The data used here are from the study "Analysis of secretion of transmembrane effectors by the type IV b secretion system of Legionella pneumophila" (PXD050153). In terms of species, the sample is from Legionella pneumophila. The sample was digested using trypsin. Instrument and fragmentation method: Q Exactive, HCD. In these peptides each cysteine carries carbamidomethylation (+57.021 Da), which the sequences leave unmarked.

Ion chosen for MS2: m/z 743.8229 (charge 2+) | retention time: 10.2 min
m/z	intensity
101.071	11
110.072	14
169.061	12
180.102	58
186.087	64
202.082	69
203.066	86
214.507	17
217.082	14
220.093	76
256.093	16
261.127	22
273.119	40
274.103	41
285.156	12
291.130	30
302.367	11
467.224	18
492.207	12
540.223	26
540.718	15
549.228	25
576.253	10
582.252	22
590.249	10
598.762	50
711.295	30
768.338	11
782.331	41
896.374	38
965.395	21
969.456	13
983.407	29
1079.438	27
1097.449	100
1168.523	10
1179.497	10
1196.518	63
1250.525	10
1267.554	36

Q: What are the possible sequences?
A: SEIHDEANSNVANS (prob. 99%)

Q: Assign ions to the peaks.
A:
110.07 → immonium H
186.09 → internal AN
202.08 → y2-H2O
203.07 → y2-NH3
217.08 → b2
220.09 → y2
273.12 → y3-H2O
274.10 → y3-NH3
285.16 → internal NVA
291.13 → y3
467.22 → b4
492.21 → b9^2
540.22 → b10-H2O^2
540.72 → b10-NH3^2
549.23 → b10^2
582.25 → b5
590.25 → b11-NH3^2
598.76 → b11^2
711.30 → b6
782.33 → b7
896.37 → b8
965.40 → b9-H2O
983.41 → b9
1079.44 → b10-H2O
1097.45 → b10
1168.52 → a11
1179.50 → b11-NH3
1196.52 → b11
1250.53 → b12-NH3
1267.55 → b12

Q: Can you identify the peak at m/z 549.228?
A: The signal at m/z 549.228 is annotated b10^2: the first 10 residues (SEIHDEANSN), charge 2+.

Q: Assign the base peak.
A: Peak m/z 1097.449 -> b10: the first 10 residues (SEIHDEANSN), charge 1+.

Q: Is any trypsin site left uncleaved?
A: No.

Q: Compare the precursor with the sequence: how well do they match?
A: Taking 743.8239 as the calculated m/z, the error equals -1.3 ppm.